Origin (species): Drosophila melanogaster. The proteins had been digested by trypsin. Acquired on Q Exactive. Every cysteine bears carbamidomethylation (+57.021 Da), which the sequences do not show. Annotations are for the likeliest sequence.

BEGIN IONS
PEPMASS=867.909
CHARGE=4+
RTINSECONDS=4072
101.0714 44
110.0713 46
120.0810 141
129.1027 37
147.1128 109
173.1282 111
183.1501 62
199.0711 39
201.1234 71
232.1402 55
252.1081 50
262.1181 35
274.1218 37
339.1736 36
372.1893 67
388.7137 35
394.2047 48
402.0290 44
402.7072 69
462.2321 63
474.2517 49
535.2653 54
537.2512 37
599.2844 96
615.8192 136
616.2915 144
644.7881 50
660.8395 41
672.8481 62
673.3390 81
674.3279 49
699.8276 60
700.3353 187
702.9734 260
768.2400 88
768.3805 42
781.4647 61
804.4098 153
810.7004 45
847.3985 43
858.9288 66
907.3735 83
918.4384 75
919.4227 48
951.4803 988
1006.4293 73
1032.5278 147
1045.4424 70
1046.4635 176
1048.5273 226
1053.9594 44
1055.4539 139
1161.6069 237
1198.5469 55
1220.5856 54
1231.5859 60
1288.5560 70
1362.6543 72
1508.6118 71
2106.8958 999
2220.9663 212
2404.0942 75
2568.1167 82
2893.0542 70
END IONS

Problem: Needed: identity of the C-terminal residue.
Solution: Arginine, written R.

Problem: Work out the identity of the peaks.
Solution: 101.0714 imm. Q | 110.0713 imm. H | 120.0810 imm. F | 173.1282 int. LS-CO | 201.1234 int. LS | 232.1402 y2 | 252.1081 b2 | 402.7072 b7^2+ | 462.2321 y4 | 537.2512 b4 | 599.2844 y5 | 615.8192 b11-H2O^2+ | 616.2915 b5-H2O | 672.8481 b12-H2O^2+ | 673.3390 b12-NH3^2+ | 700.3353 y6 | 702.9734 y19^3+ | 804.4098 b7 | 847.3985 y7 | 918.4384 y8 | 951.4803 b8 | 1045.4424 y19-NH3^2+ | 1048.5273 b9 | 1053.9594 y19^2+ | 1161.6069 b10 | 2106.8958 y19 | 2220.9663 y20

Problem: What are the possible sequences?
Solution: NHERPAVFPLSNPTANSECTAEQAFTHTEGR, 0.90

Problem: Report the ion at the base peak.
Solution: m/z 2106.8958, ion y19, the last 19 residues (PTANSECTAEQAFTHTEGR), charge 1+.

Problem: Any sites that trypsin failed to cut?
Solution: No, none.

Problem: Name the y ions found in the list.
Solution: y2, y4, y5, y6, y7, y8, y19 and y20.

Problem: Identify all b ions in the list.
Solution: b2, b4, b7, b8, b9 and b10.